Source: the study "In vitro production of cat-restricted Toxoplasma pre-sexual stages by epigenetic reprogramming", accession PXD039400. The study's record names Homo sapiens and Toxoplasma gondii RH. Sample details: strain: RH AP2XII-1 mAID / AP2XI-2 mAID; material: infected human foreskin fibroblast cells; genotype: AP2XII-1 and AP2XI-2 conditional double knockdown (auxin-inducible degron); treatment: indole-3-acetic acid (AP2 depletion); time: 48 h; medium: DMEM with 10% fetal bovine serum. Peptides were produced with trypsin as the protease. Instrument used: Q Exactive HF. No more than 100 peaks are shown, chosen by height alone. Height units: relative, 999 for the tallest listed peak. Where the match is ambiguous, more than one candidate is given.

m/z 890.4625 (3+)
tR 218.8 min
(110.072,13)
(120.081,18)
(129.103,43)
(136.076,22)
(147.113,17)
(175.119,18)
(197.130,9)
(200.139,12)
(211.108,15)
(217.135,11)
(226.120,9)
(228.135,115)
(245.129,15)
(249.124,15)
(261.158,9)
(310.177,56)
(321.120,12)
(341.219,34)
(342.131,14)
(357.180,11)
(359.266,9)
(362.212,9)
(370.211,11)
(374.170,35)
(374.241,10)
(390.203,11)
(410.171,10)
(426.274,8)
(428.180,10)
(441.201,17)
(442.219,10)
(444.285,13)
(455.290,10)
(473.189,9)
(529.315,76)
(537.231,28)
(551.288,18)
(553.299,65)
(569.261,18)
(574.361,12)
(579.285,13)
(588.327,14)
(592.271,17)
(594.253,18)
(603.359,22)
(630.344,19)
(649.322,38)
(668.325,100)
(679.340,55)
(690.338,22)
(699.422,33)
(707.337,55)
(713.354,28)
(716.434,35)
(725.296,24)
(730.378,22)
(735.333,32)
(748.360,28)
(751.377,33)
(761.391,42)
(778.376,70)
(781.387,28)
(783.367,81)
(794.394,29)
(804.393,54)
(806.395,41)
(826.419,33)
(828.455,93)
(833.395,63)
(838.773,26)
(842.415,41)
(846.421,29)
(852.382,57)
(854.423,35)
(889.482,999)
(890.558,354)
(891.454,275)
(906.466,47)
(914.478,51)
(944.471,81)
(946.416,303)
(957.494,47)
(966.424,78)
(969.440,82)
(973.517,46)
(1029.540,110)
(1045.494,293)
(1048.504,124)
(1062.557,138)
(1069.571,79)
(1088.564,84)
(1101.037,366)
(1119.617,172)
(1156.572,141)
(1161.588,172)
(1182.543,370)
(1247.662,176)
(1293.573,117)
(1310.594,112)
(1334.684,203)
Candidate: LNIKPFEYGLAIQHVYDDGSVYK (very high, 99%)
Chemical formula: C125H185N29O36
Calculated mass: 2668.3537 Da
Precursor mass error: +4.5 ppm
Explained intensity: 35%
Taxon: Toxoplasma gondii
Order not shown by the fragments: L1-N2, P5-G9, A11-I12, Y16-D17, G19-V21
Peak labels:
m/z 1182.543: y10
m/z 1101.037: y19++
m/z 946.416: y8
m/z 1045.494: y9
m/z 1156.572: y20-NH3++
m/z 1062.557: b9
m/z 1293.573: y11-NH3
m/z 228.135: b2
m/z 1310.594: y11
m/z 668.325: y6
m/z 553.299: y5
m/z 310.177: y2
m/z 707.337: internal PFEYGL
m/z 129.103: y1-H2O
m/z 374.170: internal PFE
m/z 341.219: b3
m/z 537.231: internal PFEY
m/z 136.076: immonium Y
m/z 594.253: internal PFEYG
m/z 120.081: immonium F
m/z 147.113: y1
m/z 211.108: b2-NH3
m/z 245.129: internal PF
m/z 588.327: b10++
m/z 110.072: immonium H
m/z 200.139: a2
m/z 217.135: internal PF-CO
m/z 426.274: internal LAIQ